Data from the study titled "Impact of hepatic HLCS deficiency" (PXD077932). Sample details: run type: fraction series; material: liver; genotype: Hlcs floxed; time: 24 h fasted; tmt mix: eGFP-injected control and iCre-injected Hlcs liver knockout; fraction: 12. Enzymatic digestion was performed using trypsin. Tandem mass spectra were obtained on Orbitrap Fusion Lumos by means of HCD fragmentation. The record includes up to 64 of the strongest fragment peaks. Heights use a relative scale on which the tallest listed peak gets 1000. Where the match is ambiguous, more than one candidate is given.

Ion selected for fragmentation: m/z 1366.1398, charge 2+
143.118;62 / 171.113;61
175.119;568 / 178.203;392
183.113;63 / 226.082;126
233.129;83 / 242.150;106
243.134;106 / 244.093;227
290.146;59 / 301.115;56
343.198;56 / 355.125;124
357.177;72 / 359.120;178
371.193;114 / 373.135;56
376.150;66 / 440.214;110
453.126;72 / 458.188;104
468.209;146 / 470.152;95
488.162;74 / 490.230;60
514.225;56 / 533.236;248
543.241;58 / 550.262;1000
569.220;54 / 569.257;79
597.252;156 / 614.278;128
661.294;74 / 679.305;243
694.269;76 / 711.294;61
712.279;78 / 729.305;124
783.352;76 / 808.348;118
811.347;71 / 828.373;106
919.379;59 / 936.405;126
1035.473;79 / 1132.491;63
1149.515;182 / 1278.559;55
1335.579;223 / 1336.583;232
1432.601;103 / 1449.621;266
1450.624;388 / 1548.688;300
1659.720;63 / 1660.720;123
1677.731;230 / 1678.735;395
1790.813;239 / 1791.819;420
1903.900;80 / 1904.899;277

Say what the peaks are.
- int(GL-CO), 143.118
- int(GL), 171.113
- y1+, 175.119
- int(EN-H2O), 226.082
- b3+, 242.150
- int(LE), 243.134
- int(EN), 244.093
- y2+, 290.146
- int(NGE), 301.115
- a4+, 343.198
- int(ENE-H2O), 355.125
- int(LEN), 357.177
- int(NED), 359.120
- b4+, 371.193
- int(ENE), 373.135
- int(PYD), 376.150
- int(NEDV), 458.188
- b5-NH3+, 468.209
- int(ENED), 488.162
- y4-NH3+, 533.236
- y4+, 550.262
- b6-NH3+, 597.252
- b6+, 614.278
- y5-H2O+, 661.294
- y5+, 679.305
- b7-H2O+, 711.294
- b7-NH3+, 712.279
- b7+, 729.305
- y6+, 808.348
- b8-NH3+, 811.347
- b8+, 828.373
- y7-NH3+, 919.379
- y7+, 936.405
- y8+, 1035.473
- y9-NH3+, 1132.491
- y9+, 1149.515
- y10+, 1278.559
- y11+, 1335.579
- y11+ iso1, 1336.583
- y12-NH3+, 1432.601
- y12+, 1449.621
- y12+ iso1, 1450.624
- y13+, 1548.688
- y14-H2O+, 1659.720
- y14-NH3+, 1660.720
- y14+, 1677.731
- y14+ iso1, 1678.735
- y15+, 1790.813
- y15+ iso1, 1791.819
- y16+, 1903.900

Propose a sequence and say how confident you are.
{"AGLENEDVIIEVNGENVQEEPYDR": 0.99}

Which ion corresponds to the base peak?
The ion observed at m/z 550.262 is y4+. It represents the last 4 residues (PYDR), charge 1+.

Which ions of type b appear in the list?
b3, b4, b6, b7 and b8.

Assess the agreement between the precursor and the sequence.
The calculated value is m/z 1366.1383, and the resulting error is +1.1 ppm.

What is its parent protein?
Na(+)/H(+) exchange regulatory cofactor NHE-RF3 (Pdzk1, Q9JIL4), residues 415 to 438.